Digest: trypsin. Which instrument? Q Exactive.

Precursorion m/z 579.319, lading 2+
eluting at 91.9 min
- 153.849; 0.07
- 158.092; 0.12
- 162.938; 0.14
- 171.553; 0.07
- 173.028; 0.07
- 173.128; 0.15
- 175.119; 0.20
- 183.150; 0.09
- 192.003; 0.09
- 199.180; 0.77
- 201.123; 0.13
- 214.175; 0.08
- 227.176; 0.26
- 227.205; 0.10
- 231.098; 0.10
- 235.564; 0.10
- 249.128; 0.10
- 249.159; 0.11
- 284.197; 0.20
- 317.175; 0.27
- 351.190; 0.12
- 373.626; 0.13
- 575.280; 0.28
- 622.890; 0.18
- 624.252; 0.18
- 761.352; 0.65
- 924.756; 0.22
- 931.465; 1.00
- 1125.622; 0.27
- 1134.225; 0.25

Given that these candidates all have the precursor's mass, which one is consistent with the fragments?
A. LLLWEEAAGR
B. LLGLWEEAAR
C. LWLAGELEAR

Best fit: B

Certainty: high
Ion assignments:
175.119: y1+ +R
575.280: y5+
761.352: y6+ +W
931.465: y8+ +GL
227.176: b2+ +LL
284.197: b3+ +G
158.092: y1-NH3+
199.180: a2+